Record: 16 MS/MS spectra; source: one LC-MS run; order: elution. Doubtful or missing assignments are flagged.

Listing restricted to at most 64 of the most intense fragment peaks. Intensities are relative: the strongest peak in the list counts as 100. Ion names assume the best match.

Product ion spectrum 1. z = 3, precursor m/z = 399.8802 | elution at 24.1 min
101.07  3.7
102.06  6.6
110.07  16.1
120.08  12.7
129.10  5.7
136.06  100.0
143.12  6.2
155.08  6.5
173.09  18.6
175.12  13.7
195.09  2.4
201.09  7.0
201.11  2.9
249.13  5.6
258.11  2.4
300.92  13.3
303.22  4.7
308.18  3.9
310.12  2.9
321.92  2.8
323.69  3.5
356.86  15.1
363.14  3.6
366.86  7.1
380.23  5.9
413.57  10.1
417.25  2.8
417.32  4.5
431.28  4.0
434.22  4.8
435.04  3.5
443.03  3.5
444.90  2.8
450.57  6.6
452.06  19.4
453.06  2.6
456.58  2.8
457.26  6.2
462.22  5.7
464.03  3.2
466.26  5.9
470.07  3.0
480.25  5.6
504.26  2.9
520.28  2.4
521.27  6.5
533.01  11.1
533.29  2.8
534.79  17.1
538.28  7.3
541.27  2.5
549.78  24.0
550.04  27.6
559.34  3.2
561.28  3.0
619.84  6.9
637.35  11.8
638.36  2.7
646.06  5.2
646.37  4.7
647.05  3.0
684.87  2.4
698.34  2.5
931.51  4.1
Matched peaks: 175.12 [y1 +R], 201.11 [y3++ +PE], 538.28 [y4 +H], 637.35 [y5 +V], 521.27 [y9++], 549.78 [y10++ +G], 366.86 [y10+++], 462.22 [b5], 561.28 [b6 +V], 541.27 [y10-NH3++], 129.10 [a2], 434.22 [a5], 533.29 [a6], 102.06 [imm(E)], 110.07 [imm(H)]
Suggested sequence: VGAD[Dehydrated]HVVHPER [very likely]
Chemical formula: C52H80N18O15
Protein's organism: Carnobacterium maltaromaticum

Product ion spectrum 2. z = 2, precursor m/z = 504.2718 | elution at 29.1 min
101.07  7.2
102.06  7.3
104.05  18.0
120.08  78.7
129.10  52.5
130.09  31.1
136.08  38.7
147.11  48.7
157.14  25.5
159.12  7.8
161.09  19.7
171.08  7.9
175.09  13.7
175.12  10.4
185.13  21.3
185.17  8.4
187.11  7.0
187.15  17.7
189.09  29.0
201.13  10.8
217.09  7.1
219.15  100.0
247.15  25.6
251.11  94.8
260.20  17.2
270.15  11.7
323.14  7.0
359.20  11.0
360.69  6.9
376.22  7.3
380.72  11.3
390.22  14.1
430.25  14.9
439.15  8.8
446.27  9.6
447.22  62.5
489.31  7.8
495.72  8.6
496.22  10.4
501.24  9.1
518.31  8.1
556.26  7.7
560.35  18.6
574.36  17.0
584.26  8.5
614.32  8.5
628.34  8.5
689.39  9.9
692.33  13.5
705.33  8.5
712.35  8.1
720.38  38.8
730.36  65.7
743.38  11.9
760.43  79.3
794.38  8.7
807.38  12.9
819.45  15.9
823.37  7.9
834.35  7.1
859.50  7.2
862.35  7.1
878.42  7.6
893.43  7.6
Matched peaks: 147.11 [y1 +K], 376.22 [y3 +QT], 489.31 [y4 +I], 560.35 [y5 +A], 720.38 [y6 +C[Carbamidomethyl]], 360.69 [y6++], 819.45 [y7 +V], 189.09 [b2 +TS], 129.10 [y1-H2O], 130.09 [y1-NH3], 359.20 [y3-NH3], 171.08 [b2-H2O], 270.15 [b3-H2O], 161.09 [a2], 101.07 [imm(Q)]
Suggested sequence: TSVC[Carbamidomethyl]AIQTK [near certain]
Chemical formula: C41H74N12O15S
Termini: one end was not made by the enzyme

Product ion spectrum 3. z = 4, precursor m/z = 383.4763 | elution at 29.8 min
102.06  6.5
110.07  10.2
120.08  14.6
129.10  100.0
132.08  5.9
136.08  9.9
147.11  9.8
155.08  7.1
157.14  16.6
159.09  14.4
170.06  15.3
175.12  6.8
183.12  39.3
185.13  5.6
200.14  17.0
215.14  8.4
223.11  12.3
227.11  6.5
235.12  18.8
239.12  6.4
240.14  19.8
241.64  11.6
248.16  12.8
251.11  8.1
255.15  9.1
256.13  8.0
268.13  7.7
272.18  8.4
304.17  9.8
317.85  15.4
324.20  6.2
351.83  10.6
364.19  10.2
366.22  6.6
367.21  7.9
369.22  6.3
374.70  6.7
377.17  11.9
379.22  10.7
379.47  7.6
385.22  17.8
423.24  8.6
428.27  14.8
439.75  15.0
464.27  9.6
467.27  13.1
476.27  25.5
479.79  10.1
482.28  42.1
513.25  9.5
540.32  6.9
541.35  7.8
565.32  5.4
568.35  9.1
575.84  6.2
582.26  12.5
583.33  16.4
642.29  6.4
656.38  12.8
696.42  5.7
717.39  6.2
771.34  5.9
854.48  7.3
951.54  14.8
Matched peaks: 147.11 [y1 +K], 248.16 [y2 +T], 385.22 [y3 +H], 482.28 [y4 +P], 241.64 [y4++], 583.33 [y5 +T], 696.42 [y6 +I], 854.48 [y8 +GT], 951.54 [y9 +P], 476.27 [y9++], 317.85 [y9+++], 540.32 [y10++ +K], 575.84 [y11++ +A], 369.22 [y14++++ +Q[Ammonia-loss]VL], 268.13 [b3 +GQ[Ammonia-loss]V], 129.10 [y1-H2O], 367.21 [y3-H2O], 464.27 [y4-H2O], 565.32 [y5-H2O], 467.27 [y9-H2O++], 251.11 [b3-NH3], 364.19 [b4-NH3], 240.14 [a3], 379.22 [precursor-NH3++++], 256.13 [internal PGT], 324.20 [internal Q[Ammonia-loss]VL], 110.07 [imm(H)], 379.47 [precursor-NH3++++ 13C]
Suggested sequence: GQ[Ammonia-loss]VLAKPGTITPHTK [likely]

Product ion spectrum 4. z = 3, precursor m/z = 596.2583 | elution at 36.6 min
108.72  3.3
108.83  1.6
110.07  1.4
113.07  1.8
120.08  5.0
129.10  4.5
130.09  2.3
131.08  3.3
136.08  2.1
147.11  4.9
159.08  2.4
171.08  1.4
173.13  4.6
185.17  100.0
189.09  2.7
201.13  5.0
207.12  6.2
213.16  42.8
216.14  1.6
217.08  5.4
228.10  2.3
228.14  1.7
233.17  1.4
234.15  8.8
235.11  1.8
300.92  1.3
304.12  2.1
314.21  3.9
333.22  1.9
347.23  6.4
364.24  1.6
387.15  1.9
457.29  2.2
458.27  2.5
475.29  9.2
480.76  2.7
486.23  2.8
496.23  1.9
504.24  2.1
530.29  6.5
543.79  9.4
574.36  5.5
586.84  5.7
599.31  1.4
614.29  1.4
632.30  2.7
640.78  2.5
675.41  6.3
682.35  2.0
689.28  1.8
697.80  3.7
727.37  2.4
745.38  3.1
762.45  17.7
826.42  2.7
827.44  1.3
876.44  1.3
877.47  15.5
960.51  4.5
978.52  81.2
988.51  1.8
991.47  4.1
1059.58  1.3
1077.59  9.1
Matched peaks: 147.11 [y1 +K], 234.15 [y2 +S], 333.22 [y3 +V], 682.35 [y6 +SFD], 876.44 [y8 +GH], 991.47 [y9 +N[Deamidated]], 496.23 [y9++], 640.78 [y11++ +C[Carbamidomethyl]E], 697.80 [y12++ +N], 159.08 [b2 +GT], 129.10 [y1-H2O], 130.09 [y1-NH3], 216.14 [y2-H2O], 689.28 [y12-NH3++], 228.10 [b3-H2O], 131.08 [a2], 110.07 [imm(H)], 120.08 [imm(F)]
Suggested sequence: GTSFNC[Carbamidomethyl]EN[Deamidated]GHSFDVSK [very likely]
Chemical formula: C74H107N21O29S
Protein's organism: Carnobacterium maltaromaticum

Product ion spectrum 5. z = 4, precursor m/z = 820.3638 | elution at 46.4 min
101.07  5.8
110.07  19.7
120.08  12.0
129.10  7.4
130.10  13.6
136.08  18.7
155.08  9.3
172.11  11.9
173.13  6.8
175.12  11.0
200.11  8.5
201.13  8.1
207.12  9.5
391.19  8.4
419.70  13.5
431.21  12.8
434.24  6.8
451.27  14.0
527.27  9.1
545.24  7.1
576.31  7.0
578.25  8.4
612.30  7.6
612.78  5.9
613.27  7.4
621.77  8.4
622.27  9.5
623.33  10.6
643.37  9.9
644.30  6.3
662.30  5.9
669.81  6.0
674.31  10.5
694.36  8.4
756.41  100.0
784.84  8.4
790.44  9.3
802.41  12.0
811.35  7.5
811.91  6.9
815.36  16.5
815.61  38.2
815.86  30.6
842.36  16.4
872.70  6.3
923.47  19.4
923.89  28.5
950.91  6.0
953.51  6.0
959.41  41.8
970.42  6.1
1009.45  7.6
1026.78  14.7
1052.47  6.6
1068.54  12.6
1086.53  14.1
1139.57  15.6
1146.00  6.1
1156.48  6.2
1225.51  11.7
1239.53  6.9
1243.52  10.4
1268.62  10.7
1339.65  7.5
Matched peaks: 175.12 [y1 +R], 451.27 [y3 +LY], 623.33 [y5 +GD], 694.36 [y6 +A], 923.47 [y8 +TQ], 1086.53 [y9 +Y], 612.30 [y10++ +H], 669.81 [y11++ +D], 784.84 [y13++ +DD], 842.36 [y14++ +D], 923.89 [y15++ +Y], 959.41 [y16++ +A], 1052.47 [y18++ +SV], 1239.53 [y22++], 200.11 [b2 +QA], 434.24 [y3-NH3], 545.24 [b5-H2O], 391.19 [b7-H2O++], 419.70 [b8-H2O++], 970.42 [b9-NH3], 1156.48 [b11-NH3], 578.25 [b11-H2O++], 1243.52 [b12-NH3], 621.77 [b12-H2O++], 622.27 [b12-NH3++], 101.07 [a1], 172.11 [a2], 815.36 [precursor-H2O++++], 815.61 [precursor-NH3++++], 110.07 [imm(H)], 120.08 [imm(F)], 136.08 [imm(Y)], 815.86 [precursor-NH3++++ 13C]
Suggested sequence: QASFEVHGMADSVAYDDDDHYTQAGDLYR via the M+2 peak [near certain]
Chemical formula: C140H198N38O52S
Protein's organism: Carnobacterium maltaromaticum

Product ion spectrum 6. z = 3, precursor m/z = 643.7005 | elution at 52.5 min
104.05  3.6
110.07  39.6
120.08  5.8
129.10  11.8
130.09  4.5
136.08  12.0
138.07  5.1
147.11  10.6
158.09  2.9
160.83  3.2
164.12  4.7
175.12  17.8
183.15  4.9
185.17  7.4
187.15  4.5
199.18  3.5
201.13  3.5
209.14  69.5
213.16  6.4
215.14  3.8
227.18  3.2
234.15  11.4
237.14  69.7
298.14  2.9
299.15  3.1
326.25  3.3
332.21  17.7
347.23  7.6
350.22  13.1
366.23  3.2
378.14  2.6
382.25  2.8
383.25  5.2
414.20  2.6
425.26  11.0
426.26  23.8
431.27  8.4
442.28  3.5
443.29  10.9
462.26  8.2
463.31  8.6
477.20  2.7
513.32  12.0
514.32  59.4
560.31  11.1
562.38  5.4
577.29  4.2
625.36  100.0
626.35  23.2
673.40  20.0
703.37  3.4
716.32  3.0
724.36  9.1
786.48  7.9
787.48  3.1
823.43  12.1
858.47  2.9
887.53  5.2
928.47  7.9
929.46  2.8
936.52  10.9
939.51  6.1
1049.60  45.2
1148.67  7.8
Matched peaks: 147.11 [y1 +K], 431.27 [y4 +GNI], 560.31 [y5 +E], 673.40 [y6 +I], 786.48 [y7 +I], 887.53 [y8 +T], 858.47 [y15++], 213.16 [b2 +IV], 928.47 [b8], 129.10 [y1-H2O], 130.09 [y1-NH3], 185.17 [a2]
Suggested sequence: IVKEDEVDLTIIEGNIK via the M+1 peak [very likely]
Chemical formula: C85H146N20O30
Protein's organism: Carnobacterium maltaromaticum

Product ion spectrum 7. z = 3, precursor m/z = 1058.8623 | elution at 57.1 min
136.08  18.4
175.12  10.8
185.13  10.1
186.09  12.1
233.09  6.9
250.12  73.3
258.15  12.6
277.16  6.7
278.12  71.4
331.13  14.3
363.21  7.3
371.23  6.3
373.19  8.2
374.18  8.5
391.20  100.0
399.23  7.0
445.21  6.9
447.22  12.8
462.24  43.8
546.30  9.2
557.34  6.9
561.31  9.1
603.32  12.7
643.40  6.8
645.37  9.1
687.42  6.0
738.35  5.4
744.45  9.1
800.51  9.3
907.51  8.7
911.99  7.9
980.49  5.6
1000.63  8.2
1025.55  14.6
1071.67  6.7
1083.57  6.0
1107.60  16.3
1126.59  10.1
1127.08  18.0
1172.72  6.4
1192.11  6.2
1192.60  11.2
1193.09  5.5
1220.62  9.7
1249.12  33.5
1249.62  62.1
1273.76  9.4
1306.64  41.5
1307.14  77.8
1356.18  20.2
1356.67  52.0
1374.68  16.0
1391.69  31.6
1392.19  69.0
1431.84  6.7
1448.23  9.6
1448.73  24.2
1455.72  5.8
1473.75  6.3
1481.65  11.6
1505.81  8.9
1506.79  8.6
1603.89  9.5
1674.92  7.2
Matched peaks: 175.12 [y1 +R], 643.40 [y6], 744.45 [y7 +T], 907.51 [y8 +Y], 1107.60 [y10 +AE], 911.99 [y16++], 1025.55 [y18++ +NI], 1126.59 [y20++ +SD], 1192.11 [y21++ +M], 1220.62 [y22++ +G], 1249.12 [y23++ +G], 1306.64 [y24++ +D], 1356.18 [y25++ +V], 1391.69 [y26++ +A], 1448.23 [y27++ +L], 278.12 [b2 +NY], 391.20 [b3 +L], 462.24 [b4 +A], 561.31 [b5 +V], 373.19 [b3-H2O], 374.18 [b3-NH3], 250.12 [a2], 363.21 [a3], 185.13 [internal LA], 186.09 [internal AN], 277.16 [internal YL], 399.23 [internal LAVD], 136.08 [imm(Y)], 1249.62 [y23++ 13C], 1307.14 [y24++ 13C], 1356.67 [y25++ 13C], 1392.19 [y26++ 13C], 1448.73 [y27++ 13C]
Suggested sequence: NYLAVDGGMSDNIRPALYDAEYTGILANR via the M+2 peak [likely] / NYLAVDGGMSDN[Deamidated]IRPALYDAEYTGILANR via the M+1 peak [long shot]
The 1 Da shift has two readings: isotope or deamidation.
Protein's organism: Carnobacterium maltaromaticum

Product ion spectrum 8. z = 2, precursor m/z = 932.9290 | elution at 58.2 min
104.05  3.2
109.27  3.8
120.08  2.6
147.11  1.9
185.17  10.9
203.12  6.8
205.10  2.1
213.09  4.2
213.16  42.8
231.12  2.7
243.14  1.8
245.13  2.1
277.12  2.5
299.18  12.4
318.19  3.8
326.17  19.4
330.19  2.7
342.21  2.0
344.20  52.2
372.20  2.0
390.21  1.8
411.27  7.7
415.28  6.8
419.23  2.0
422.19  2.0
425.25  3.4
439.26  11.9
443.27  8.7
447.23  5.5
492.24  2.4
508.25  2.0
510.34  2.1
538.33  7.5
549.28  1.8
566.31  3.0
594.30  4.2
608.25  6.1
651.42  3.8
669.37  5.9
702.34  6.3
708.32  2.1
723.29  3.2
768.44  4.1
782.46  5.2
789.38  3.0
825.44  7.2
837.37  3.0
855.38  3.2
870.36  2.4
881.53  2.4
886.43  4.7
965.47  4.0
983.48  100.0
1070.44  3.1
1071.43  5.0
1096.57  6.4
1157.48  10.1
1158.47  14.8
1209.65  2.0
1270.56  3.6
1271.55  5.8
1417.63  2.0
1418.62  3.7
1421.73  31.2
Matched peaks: 422.19 [y3 +C[Carbamidomethyl]SR], 608.25 [y5 +GE], 723.29 [y6 +N[Deamidated]], 870.36 [y7 +F], 1071.43 [y9 +SN], 1158.47 [y10 +S], 1271.55 [y11 +I], 1418.62 [y12 +F], 205.10 [b2 +FG], 318.19 [b3 +I], 447.23 [b4 +E], 594.30 [b5 +F], 419.23 [a4], 566.31 [a5], 120.08 [imm(F)]
Suggested sequence: FGIEFISSNFN[Deamidated]GEC[Carbamidomethyl]SR [very likely]
Chemical formula: C81H117N21O28S
Protein's organism: Carnobacterium maltaromaticum

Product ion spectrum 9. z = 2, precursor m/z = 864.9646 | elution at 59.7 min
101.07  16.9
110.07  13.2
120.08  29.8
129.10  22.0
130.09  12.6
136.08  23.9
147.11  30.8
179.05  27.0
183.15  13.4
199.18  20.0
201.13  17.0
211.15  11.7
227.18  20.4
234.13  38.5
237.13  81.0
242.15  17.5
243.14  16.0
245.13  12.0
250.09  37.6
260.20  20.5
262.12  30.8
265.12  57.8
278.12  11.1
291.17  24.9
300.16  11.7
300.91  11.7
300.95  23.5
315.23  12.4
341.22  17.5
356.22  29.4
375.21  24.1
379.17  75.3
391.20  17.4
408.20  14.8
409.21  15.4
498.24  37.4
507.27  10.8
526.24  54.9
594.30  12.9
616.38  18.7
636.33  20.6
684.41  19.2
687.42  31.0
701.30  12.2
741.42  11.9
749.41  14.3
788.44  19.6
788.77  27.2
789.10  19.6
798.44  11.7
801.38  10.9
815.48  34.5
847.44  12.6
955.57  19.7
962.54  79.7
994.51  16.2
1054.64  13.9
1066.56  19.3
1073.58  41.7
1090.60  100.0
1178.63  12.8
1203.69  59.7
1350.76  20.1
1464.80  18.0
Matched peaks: 147.11 [y1 +K], 260.20 [y2 +L], 616.38 [y5 +NEL], 687.42 [y6 +A], 815.48 [y7 +Q], 962.54 [y8 +F], 1090.60 [y9 +Q], 1203.69 [y10 +I], 1350.76 [y11 +F], 1464.80 [y12 +N], 265.12 [b2 +TY], 379.17 [b3 +N], 526.24 [b4 +F], 129.10 [y1-H2O], 130.09 [y1-NH3], 798.44 [y7-NH3], 1073.58 [y9-NH3], 237.13 [a2], 498.24 [a4], 199.18 [internal LL-CO], 227.18 [internal LL], 234.13 [internal NF-CO], 242.15 [internal IQ], 243.14 [internal EL], 262.12 [internal NF], 278.12 [internal YN], 356.22 [internal ELL], 375.21 [internal NFI], 101.07 [imm(Q)], 120.08 [imm(F)], 136.08 [imm(Y)]
Suggested sequence: TYNFIQFQANELLK [near certain]
Chemical formula: C81H121N19O23
Protein's organism: Carnobacterium maltaromaticum
Termini: one end was not made by the enzyme

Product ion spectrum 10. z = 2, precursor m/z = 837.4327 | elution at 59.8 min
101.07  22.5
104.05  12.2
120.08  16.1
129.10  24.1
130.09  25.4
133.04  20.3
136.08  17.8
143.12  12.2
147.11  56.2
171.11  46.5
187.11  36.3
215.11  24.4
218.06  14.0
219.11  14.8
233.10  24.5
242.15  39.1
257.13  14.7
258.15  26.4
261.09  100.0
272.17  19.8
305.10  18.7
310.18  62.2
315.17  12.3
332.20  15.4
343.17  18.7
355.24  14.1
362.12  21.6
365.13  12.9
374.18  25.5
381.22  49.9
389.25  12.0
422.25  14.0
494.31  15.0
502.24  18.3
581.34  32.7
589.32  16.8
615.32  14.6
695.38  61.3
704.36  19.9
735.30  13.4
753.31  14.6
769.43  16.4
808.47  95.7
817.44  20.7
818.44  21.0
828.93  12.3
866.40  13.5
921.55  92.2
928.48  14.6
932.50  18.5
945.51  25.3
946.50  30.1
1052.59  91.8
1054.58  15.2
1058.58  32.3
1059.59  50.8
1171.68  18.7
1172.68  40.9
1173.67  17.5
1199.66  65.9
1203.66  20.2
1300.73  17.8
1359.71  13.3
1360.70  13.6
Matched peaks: 147.11 [y1 +K], 422.25 [y3 +FQ], 769.43 [y6 +FSL], 932.50 [y7 +Y], 1203.66 [y10 +GTL], 215.11 [b2 +DV], 343.17 [b3 +Q], 129.10 [y1-H2O], 130.09 [y1-NH3], 258.15 [y2-NH3], 187.11 [a2], 315.17 [a3], 828.93 [precursor-NH3++], 101.07 [imm(Q)], 120.08 [imm(F)], 136.08 [imm(Y)]
Suggested sequence: DVQQGTLYFSLFQK [very likely]
Chemical formula: C78H116N18O23
Protein's organism: Carnobacterium maltaromaticum

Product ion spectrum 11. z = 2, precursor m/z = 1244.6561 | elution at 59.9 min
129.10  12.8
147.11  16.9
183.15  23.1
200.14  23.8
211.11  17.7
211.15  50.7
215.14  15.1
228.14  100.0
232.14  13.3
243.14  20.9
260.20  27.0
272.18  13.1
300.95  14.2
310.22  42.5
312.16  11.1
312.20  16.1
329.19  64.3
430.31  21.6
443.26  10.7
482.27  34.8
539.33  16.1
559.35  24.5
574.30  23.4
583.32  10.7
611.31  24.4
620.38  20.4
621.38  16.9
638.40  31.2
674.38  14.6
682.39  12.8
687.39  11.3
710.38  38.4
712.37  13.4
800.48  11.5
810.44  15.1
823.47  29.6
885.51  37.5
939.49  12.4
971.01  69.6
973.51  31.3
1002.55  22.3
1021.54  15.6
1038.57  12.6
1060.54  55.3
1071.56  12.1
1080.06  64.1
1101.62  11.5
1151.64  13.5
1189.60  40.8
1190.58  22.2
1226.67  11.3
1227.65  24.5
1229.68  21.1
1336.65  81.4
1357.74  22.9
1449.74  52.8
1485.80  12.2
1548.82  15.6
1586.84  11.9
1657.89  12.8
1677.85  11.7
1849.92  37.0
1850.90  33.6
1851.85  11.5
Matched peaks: 147.11 [y1 +K], 260.20 [y2 +L], 430.31 [y4 +GI], 559.35 [y5 +E], 674.38 [y6 +D], 973.51 [y9 +GNQ], 1060.54 [y10 +S], 1336.65 [y12 +FE], 1449.74 [y13 +I], 1548.82 [y14 +V], 1677.85 [y15 +E], 1849.92 [y17 +GD], 1080.06 [y20++ +PLV], 228.14 [b2 +NL], 329.19 [b3 +T], 539.33 [b5 +PL], 638.40 [b6 +V], 810.44 [b8 +GD], 939.49 [b9 +E], 1038.57 [b10 +V], 1151.64 [b11 +I], 129.10 [y1-H2O], 211.11 [b2-NH3], 312.16 [b3-NH3], 620.38 [b6-H2O], 1021.54 [b10-NH3], 200.14 [a2], 183.15 [internal PL-CO], 211.15 [internal PL], 215.14 [internal LT], 310.22 [internal PLV], 312.20 [internal LTP], 482.27 [internal PLVGD], 611.31 [internal PLVGDE]
Suggested sequence: NLTPLVGDEVIFESGNQDEGILK via the M+1 peak [near certain]
Chemical formula: C109H175N27O39
Protein's organism: Carnobacterium maltaromaticum

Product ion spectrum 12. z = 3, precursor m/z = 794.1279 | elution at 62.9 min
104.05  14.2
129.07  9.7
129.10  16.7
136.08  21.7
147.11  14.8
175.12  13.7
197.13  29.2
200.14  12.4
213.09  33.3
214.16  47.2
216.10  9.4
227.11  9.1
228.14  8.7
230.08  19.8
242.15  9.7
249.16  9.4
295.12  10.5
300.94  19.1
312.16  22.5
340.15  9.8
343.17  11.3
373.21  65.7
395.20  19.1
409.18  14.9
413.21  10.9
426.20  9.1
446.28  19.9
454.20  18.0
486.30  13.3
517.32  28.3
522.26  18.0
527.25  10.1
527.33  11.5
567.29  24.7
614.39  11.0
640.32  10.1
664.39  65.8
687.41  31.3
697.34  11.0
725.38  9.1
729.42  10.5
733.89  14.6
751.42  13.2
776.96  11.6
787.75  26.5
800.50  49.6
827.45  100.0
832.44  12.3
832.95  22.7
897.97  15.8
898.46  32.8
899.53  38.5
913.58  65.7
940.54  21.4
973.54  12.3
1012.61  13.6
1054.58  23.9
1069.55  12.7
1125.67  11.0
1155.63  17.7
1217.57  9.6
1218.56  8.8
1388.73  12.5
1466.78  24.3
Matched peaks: 175.12 [y1 +R], 446.28 [y4 +SLA], 517.32 [y5 +A], 664.39 [y6 +F], 827.45 [y7 +Y], 940.54 [y8 +L], 1054.58 [y9 +N], 1155.63 [y10 +T], 1466.78 [y13 +PDV], 733.89 [y13++], 687.41 [b7], 800.50 [b8 +I], 913.58 [b9 +I], 1125.67 [b11 +PD], 776.96 [b15++], 725.38 [y13-NH3++], 312.16 [internal PDV], 413.21 [internal PDVT], 136.08 [imm(Y)]
Suggested sequence: KTTTVGVIIPDVTNLYFASLAR via the M+1 peak [near certain]
Chemical formula: C109H179N27O32
Protein's organism: Carnobacterium maltaromaticum

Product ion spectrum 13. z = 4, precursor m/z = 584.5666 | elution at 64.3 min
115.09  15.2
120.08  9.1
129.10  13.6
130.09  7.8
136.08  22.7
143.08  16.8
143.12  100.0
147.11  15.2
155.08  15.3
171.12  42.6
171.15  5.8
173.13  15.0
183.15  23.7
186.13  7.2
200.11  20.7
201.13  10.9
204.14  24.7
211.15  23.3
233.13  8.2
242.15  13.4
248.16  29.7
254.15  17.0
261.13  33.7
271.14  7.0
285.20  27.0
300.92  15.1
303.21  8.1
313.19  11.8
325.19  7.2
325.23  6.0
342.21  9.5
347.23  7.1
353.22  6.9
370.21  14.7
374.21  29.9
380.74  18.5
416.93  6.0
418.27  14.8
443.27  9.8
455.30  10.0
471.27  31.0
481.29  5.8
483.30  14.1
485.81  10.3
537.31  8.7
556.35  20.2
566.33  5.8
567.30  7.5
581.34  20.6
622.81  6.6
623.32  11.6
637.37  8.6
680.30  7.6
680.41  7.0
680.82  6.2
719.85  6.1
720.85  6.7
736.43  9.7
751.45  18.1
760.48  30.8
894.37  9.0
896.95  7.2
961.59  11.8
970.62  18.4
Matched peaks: 147.11 [y1 +K], 248.16 [y2 +T], 347.23 [y3 +V], 418.27 [y4 +A], 581.34 [y5 +Y], 680.41 [y6 +V], 751.45 [y7 +A], 171.12 [b2 +AV], 242.15 [b3 +A], 313.19 [b4 +A], 370.21 [b5 +G], 483.30 [b6 +I], 129.10 [y1-H2O], 130.09 [y1-NH3], 201.13 [y4-NH3++], 143.12 [a2], 285.20 [a4], 455.30 [a6], 200.11 [internal AAG], 254.15 [internal PGV], 325.19 [internal GIPG], 136.08 [imm(Y)]
Suggested sequence: AVAAGIPGVQ[Deamidated]VDGM[Oxidation]DALAVYAVTK via the M+2 peak [likely] / AVAAGIPGVQVDGM[Oxidation]DALAVYAVTK via the M+3 peak [long shot]
The 1 Da shift has two readings: isotope or deamidation.
Protein's organism: Carnobacterium divergens

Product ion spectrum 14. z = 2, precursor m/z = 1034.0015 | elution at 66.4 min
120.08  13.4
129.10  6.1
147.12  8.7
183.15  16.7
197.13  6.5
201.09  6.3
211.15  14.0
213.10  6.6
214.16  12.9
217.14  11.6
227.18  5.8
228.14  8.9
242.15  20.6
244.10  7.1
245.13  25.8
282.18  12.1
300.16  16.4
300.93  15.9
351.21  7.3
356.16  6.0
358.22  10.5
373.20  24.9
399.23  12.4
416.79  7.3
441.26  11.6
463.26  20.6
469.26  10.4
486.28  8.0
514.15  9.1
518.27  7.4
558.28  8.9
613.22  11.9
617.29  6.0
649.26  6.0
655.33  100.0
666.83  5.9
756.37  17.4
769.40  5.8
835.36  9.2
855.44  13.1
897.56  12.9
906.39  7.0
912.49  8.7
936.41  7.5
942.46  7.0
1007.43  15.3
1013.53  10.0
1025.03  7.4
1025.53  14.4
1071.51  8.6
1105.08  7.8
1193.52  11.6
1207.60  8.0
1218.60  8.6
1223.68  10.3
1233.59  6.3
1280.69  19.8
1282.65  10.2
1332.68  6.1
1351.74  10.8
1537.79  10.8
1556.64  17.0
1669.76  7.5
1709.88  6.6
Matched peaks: 213.10 [y2 +GH], 558.28 [y5 +PTF], 655.33 [y6 +P], 756.37 [y7 +T], 942.46 [y8 +W], 1071.51 [y9 +E], 242.15 [b2 +QL], 373.20 [b3 +M], 486.28 [b4 +I], 469.26 [b4-NH3], 214.16 [a2], 358.22 [internal LMI], 120.08 [imm(F)]
Suggested sequence: QLMIYEAFEWTPPTFGH [very likely]
Chemical formula: C99H135N21O26S
Protein's organism: Carnobacterium maltaromaticum
Termini: one end was not made by the enzyme

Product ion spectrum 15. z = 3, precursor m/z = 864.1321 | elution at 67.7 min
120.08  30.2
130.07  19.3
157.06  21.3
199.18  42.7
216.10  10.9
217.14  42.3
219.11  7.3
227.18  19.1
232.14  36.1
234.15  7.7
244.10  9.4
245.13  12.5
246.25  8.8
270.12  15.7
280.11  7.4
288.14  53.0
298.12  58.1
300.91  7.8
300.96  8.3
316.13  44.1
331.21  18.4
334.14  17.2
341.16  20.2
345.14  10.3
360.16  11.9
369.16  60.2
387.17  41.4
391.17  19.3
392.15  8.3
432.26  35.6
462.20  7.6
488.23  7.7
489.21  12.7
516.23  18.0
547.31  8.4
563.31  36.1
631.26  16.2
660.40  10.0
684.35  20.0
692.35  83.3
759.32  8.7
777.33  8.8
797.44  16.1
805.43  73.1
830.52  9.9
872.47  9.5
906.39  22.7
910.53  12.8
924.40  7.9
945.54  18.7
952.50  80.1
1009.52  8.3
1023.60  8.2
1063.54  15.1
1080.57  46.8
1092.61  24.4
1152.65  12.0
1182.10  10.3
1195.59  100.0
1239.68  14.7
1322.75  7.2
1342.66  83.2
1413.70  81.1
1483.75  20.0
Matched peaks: 684.35 [y6], 797.44 [y7 +I], 910.53 [y8 +L], 1023.60 [y9 +L], 1152.65 [y10 +E], 1322.75 [y12 +AV], 1009.52 [y18++], 227.18 [b2 +LI], 199.18 [a2], 120.08 [imm(F)]
Suggested sequence: LITNEFQGAYEAVELLINQGHTK via the M+2 peak [very likely]
Chemical formula: C116H182N30O37
Protein's organism: Carnobacterium maltaromaticum

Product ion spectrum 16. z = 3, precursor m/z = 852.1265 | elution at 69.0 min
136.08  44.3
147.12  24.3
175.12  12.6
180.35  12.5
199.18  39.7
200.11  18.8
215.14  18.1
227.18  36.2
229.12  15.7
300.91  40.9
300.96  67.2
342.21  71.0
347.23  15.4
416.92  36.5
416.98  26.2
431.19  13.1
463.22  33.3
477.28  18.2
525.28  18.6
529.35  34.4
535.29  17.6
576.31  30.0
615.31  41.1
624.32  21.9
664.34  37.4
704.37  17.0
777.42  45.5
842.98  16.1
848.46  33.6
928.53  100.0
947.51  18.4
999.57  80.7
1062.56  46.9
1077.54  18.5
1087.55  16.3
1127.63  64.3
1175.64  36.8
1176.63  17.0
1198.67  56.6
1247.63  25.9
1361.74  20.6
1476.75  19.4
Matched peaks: 147.12 [y1 +K], 347.23 [y3 +SI], 535.29 [y5 +MG], 664.34 [y6 +E], 777.42 [y7 +L], 848.46 [y8 +A], 947.51 [y9 +V], 1062.56 [y10 +D], 1175.64 [y11 +I], 1077.54 [b9], 1247.63 [b11-H2O], 624.32 [b11-H2O++], 342.21 [internal LID], 136.08 [imm(Y)]
Suggested sequence: LSFHTLTNYSTLIDVALEMGSIK via the M+1 peak [very likely]
Chemical formula: C115H185N27O36S
Protein's organism: Carnobacterium maltaromaticum

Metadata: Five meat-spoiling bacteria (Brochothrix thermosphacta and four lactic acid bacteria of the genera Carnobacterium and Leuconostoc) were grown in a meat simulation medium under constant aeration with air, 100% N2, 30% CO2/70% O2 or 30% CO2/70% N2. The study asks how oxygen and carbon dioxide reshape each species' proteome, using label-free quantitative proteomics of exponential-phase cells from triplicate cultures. Conditions of this sample: material: bacterial cells; medium: meat simulation medium; time: exponential growth phase. Cleaved with trypsin. MS2 spectra: HCD, acquired on Q Exactive HF-X.